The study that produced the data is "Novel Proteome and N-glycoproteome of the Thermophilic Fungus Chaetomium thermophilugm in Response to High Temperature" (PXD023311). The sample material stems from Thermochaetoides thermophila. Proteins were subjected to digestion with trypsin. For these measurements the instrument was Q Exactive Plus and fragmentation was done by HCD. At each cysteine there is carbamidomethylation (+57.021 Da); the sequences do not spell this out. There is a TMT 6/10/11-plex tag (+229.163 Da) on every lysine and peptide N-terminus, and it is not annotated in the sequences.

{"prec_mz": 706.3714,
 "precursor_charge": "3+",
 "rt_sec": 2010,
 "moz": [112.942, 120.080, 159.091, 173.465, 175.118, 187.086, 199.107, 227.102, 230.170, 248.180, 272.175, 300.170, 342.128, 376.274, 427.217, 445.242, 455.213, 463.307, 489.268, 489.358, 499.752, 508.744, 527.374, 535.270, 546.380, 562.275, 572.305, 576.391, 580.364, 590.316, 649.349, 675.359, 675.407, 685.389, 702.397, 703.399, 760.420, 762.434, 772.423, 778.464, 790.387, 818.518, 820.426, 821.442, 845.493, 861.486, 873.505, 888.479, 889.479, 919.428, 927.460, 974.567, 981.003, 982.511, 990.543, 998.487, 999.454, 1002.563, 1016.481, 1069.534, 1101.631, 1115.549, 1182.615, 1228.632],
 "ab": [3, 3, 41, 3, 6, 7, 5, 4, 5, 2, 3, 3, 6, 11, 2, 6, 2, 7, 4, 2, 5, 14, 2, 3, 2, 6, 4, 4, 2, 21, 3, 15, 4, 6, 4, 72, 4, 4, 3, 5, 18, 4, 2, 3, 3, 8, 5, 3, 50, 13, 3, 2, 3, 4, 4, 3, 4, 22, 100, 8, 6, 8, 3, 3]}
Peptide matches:
- MGATIWLVPEDICQVR	0.99
Modified residues: only the fixed ones; Molecular formula: C91[13C]4H154N23[15N]O26S2; Precursor mass error: -4.2 ppm; Explained intensity: 77%; Bond coverage: 11 of 15; Neutral mass: 2116.092 Da
Ion assignments: 1016.481 y8; 703.399 b5; 889.479 b6; 159.091 immonium W; 1002.563 b7; 590.316 b4; 790.387 y6; 675.359 y5; 508.744 y8²⁺; 919.428 y7; 1115.549 y9; 861.486 a6; 175.118 y1; 685.389 b5-H2O; 342.128 int(PED); 1101.631 b8; 562.275 y4; 199.107 int(PE-CO); 230.170 tag ion; 572.305 b4-H2O; 227.102 int(PE); 489.268 b3; 999.454 y8-NH3; 675.407 a5; 272.175 int(IW-CO); 300.170 int(IW); 1228.632 y10; 974.567 a7; 455.213 int(PEDI)